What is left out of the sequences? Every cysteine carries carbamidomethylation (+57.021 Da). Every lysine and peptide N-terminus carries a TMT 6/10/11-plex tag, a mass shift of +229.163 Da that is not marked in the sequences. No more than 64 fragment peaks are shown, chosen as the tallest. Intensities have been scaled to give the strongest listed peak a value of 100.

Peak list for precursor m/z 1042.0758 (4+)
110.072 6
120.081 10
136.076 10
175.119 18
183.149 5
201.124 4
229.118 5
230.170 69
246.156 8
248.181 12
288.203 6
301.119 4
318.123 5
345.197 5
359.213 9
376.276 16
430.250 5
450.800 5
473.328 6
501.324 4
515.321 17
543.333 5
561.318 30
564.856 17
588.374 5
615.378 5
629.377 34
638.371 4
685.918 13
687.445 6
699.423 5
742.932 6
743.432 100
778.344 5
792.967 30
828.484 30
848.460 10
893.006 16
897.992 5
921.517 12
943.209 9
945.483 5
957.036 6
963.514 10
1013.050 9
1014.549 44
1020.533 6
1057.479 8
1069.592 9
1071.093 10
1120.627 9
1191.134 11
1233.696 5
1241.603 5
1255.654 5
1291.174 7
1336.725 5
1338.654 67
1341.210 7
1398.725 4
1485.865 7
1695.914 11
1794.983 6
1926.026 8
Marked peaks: 136.08: imm(Y), 175.12: y1, 201.12: internal LS, 229.12: internal EV, 230.17: intact tag, 318.12: y2-NH3, 359.21: b1, 430.25: b2, 450.80: b4(2+), 515.32: b5(2+), 543.33: b3, 561.32: y4, 564.86: b6(2+), 588.37: internal MVK, 629.38: b7(2+), 685.92: b8(2+), 687.45: internal VMVK, 743.43: b9(2+), 792.97: b10(2+), 828.48: b11(2+), 848.46: y12(2+), 893.01: b12(2+), 897.99: y13(2+), 921.52: b13(2+), 943.21: b20(3+), 957.04: b14(2+), 963.51: y14(2+), 1013.05: y15(2+), 1014.55: b15(2+), 1057.48: y8, 1069.59: y16(2+), 1071.09: b16(2+), 1120.63: b17(2+), 1191.13: y19(2+), 1241.60: y10, 1255.65: y20(2+), 1291.17: y21(2+), 1338.65: y11, 1485.87: b9, 1695.91: y12, 1794.98: y13, 1926.03: y14
Top hit: EALKEVELDVAEGADIVMVKPALSYMDIICR (near certain)
PTMs: only the fixed ones
Molecular formula: C176[13C]12H313N40[15N]3O55S3
Bond coverage: 24 of 30
Source protein: Delta-aminolevulinic acid dehydratase (hemB, P43087)
Residues: 232-262
Species: Synechococcus elongatus
Observed mass: 4164.274 Da
Residues the ladder does not order: A22-L23, S24-D27, I28-C30

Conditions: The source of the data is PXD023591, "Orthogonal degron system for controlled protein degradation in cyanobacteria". Species sampled: Synechococcus elongatus PCC 7942 = FACHB-805. The study installs and optimizes an orthogonal degron system for inducible, controlled protein degradation in the cyanobacterium Synechococcus elongatus PCC 7942. Proteome-wide effects were assessed by TMT-labelled quantitative proteomics comparing uninduced cultures with cultures induced for 2 h and 4 h, three replicates each, all multiplexed in one run. Recorded for this sample: strain: PCC 7942; method: TMT labelling, nanoLC-MS/MS Q Exactive HF-X, HCD DDA; mixed conditions: uninduced, 2 h induced, 4 h induced degron system (3 replicates each). Protease: trypsin.